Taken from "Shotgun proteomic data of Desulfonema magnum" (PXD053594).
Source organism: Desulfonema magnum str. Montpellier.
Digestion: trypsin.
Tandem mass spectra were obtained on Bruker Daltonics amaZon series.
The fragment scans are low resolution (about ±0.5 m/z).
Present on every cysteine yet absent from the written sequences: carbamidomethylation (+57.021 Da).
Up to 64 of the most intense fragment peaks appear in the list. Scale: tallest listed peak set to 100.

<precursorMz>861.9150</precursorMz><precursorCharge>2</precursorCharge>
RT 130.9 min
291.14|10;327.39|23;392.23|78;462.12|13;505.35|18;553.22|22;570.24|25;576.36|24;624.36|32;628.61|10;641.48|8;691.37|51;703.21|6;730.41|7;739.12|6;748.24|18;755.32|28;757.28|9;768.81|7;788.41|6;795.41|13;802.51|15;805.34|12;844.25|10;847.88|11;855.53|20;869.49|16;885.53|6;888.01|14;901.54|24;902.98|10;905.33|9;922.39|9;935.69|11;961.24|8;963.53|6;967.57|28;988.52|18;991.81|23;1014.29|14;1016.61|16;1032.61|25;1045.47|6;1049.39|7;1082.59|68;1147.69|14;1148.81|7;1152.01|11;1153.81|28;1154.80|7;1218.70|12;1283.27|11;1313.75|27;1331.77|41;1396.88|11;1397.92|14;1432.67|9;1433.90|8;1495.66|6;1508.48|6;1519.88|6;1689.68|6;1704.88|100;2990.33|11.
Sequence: GGIVNEADLYDAITSGK - 0.99
PTMs: none
Explained intensity: 55%
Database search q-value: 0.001
Ions assigned: 291.14 -> y(3), 392.23 -> y(4), 505.35 -> y(5), 576.36 -> y(6), 691.37 -> y(7), 967.57 -> y(9), 1082.59 -> y(10), 1153.81 -> y(11), 1396.88 -> y(13), 1495.66 -> y(14), 748.24 -> y(14)^2+, 805.34 -> y(15)^2+, 327.39 -> b(4), 570.24 -> b(6), 641.48 -> b(7), 869.49 -> b(9), 1032.61 -> b(10), 1147.69 -> b(11), 1218.70 -> b(12), 1331.77 -> b(13), 1432.67 -> b(14), 1519.88 -> b(15), 553.22 -> b(6)-NH3, 624.36 -> b(7)-NH3, 1313.75 -> b(13)-H2O, 1148.81 -> b(11) isotope, 1154.80 -> y(11) isotope